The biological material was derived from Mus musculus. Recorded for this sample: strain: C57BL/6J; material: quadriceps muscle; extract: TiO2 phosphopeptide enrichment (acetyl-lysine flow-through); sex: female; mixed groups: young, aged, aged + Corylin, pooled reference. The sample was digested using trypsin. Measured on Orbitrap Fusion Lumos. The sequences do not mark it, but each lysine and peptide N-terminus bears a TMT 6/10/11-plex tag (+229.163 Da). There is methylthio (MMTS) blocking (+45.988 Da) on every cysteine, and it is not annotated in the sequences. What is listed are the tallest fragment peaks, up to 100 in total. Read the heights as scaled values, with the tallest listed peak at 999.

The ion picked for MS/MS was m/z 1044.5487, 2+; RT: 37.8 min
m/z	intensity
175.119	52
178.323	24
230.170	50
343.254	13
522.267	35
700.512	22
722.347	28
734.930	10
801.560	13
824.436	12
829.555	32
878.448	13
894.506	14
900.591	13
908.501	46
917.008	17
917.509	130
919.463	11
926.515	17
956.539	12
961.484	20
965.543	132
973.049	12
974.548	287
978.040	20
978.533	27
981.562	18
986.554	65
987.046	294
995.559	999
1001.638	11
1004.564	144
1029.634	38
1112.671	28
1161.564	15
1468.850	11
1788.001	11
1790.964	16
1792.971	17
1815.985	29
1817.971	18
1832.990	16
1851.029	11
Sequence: LKEAET[Phospho]RAEFAER
Assignment confidence: 99%
Next best: none close
Modifications: phosphorylation on T6 | Error: +0.5 ppm | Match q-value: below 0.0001 | Observed mass: 2087.083 Da | Residues the ladder does not order: A8-E9, F10-E12
Annotation: 175.12 (y1); 230.17 (tag ion); 343.25 (b1); 522.27 (y4); 700.51 (b2); 722.35 (y6); 734.93 (b9-H3PO4 2+); 801.56 (a3); 824.44 (y12-H3PO4 2+); 829.56 (b3); 878.45 (y7); 900.59 (b4); 908.50 (b12-H3PO4 2+); 961.48 (y8-H3PO4); 995.56 (p-H3PO4 2+); 1001.64 (a5); 1029.63 (b5); 1112.67 (b6-H3PO4); 1161.56 (y10-H3PO4); 1468.85 (b9-H3PO4); 1815.99 (b12-H3PO4)